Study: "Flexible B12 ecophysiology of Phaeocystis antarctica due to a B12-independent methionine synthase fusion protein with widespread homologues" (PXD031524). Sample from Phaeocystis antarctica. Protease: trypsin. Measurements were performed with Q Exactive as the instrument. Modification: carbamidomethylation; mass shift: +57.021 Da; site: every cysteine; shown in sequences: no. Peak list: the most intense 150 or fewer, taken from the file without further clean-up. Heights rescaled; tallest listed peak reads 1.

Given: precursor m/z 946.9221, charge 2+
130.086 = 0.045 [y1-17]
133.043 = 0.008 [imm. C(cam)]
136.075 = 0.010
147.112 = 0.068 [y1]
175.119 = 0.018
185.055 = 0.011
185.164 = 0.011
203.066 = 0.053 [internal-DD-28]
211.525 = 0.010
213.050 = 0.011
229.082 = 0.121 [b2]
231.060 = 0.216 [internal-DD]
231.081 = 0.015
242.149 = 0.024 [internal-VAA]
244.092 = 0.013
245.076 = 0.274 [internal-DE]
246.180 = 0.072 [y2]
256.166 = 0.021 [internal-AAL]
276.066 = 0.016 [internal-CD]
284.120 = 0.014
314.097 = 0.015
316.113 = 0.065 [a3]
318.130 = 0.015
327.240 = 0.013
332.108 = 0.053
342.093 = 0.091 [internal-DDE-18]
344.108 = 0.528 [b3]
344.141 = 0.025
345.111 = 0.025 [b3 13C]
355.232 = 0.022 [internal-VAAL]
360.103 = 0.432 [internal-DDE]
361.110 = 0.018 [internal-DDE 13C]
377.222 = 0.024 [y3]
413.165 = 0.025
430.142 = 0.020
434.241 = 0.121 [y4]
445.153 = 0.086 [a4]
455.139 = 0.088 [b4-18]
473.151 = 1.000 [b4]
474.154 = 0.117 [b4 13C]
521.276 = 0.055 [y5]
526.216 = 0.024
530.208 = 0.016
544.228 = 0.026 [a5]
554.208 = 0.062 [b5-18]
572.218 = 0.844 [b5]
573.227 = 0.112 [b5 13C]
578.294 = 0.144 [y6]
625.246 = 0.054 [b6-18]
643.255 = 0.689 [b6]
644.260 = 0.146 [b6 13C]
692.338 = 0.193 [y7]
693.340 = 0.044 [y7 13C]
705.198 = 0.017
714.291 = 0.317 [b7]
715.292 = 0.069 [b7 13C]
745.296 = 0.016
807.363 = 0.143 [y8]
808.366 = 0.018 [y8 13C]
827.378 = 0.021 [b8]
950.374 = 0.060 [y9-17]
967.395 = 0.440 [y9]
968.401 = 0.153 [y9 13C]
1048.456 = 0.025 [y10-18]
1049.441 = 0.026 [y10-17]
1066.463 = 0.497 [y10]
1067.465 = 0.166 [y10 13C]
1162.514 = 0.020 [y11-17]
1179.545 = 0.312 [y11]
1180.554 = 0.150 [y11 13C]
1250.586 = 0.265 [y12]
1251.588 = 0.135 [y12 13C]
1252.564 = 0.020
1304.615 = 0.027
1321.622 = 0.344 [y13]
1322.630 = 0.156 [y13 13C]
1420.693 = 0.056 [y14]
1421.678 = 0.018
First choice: [+42.0106]-ADDEVAALVCDNGSGMVK (confidence 99%)
Theoretical neutral mass: 1891.8292 Da | Protein match: Actin (PANT1444_LOCUS18605, A0A6T7U5C1) | Position in protein: 2-19 | Taxon: Phaeocystis antarctica | Residues whose order the peaks leave open: A1-D2